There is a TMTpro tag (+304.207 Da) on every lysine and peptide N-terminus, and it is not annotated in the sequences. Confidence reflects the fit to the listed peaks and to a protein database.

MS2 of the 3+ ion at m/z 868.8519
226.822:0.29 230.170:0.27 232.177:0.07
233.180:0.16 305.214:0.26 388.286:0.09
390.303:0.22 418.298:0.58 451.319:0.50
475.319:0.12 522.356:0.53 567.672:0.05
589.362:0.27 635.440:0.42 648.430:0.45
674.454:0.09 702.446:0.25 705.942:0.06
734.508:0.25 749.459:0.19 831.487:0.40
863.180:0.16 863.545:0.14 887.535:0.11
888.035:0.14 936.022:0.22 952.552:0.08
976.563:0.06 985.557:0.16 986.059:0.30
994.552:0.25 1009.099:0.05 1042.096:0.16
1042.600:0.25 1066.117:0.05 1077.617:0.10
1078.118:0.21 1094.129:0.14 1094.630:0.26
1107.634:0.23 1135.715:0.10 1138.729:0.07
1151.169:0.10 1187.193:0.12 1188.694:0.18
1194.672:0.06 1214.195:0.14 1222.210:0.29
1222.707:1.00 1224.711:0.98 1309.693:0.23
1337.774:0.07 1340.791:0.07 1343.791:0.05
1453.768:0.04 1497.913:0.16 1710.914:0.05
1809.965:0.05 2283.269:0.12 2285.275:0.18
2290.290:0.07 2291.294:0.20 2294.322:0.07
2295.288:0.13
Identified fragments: 305.214 tag ion; 390.303 a1; 418.298 b1; 451.319 y1; 475.319 b2; 522.356 y2; 589.362 b3; 635.440 y3; 648.430 y6++; 674.454 a4; 702.446 b4; 705.942 y7++; 734.508 y4; 749.459 y8++; 831.487 b5; 863.180 prec-NH3+++; 863.545 y5; 887.535 y10++; 888.035 y10++ isotope; 936.022 b11++; 985.557 b12++; 986.059 b12++ isotope; 994.552 b6; 1042.096 b13++; 1042.600 b13++ isotope; 1077.617 b14++; 1078.118 b14++ isotope; 1094.129 y14++; 1094.630 y14++ isotope; 1107.634 b7; 1194.672 b8; 1309.693 b9; 1497.913 y8
Likeliest peptide: IGNIEYISDKEVLAK
Confidence: high
Mods: only the fixed ones
Molecular formula: C100[13C]21H201N21[15N]6O34
Explained intensity: 60%
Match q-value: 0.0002
From protein: Alanine--tRNA ligase (alaS, P61698)
Position in protein: 260-274
Precursor neutral mass: 2603.534 Da
Residues the ladder does not order: none

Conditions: The sample under study is from Bdellovibrio bacteriovorus HD100. Experimental condition: strain: HD100 and K-12 MG1655; material: cell pellet; genotype: wild type; medium: Ca/HEPES buffer. The sample was digested using trypsin. Run on Orbitrap Fusion Lumos.